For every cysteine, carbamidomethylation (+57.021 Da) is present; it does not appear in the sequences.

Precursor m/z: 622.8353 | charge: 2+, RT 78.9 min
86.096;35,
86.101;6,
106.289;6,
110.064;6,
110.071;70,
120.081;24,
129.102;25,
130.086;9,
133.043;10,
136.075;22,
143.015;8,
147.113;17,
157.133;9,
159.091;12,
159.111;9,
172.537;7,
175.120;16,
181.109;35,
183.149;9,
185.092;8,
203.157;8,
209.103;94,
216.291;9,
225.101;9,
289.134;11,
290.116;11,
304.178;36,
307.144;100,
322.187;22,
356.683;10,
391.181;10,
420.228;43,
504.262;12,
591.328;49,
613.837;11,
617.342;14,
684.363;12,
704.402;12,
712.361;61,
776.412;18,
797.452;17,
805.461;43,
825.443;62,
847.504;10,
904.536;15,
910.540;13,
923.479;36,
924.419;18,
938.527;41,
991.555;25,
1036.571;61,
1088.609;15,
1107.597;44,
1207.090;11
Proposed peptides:
1) HALFGWIICK (prob. 0.99)
Molecular formula: C60H89N15O12S; Calculated mass: 1243.6536 Da; Precursor error: +2.0 ppm; Share of listed intensity explained: 72%; Cleavages seen: 8 of 9; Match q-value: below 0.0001; Source protein: Perforin-like protein PLP1 (PLP1, S8F8Y9); Position in protein: 1072-1081; Protein's organism: Toxoplasma gondii
Annotated peaks: 86.10 L/I immonium, 110.07 H immonium, 120.08 F immonium, 129.10 y1-H2O, 130.09 y1-NH3, 133.04 C(cam) immonium, 147.11 y1, 159.09 W immonium, 181.11 a2, 209.10 b2, 289.13 y2-H2O, 290.12 y2-NH3, 304.18 b3-H2O, 307.14 y2, 322.19 b3, 356.68 b6^2, 420.23 y3, 504.26 LFGW internal, 613.84 parent-H2O^2, 684.36 a6, 712.36 b6, 776.41 y6, 797.45 a7, 825.44 b7, 923.48 y7, 938.53 b8, 1036.57 y8, 1107.60 y9

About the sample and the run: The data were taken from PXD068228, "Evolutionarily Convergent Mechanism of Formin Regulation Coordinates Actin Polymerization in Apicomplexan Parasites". Sample source (organism): Toxoplasma gondii ME49. Sample details: strain: ME49; extract: in-gel tryptic digest. The proteins had been digested by trypsin. The data come from Orbitrap Eclipse.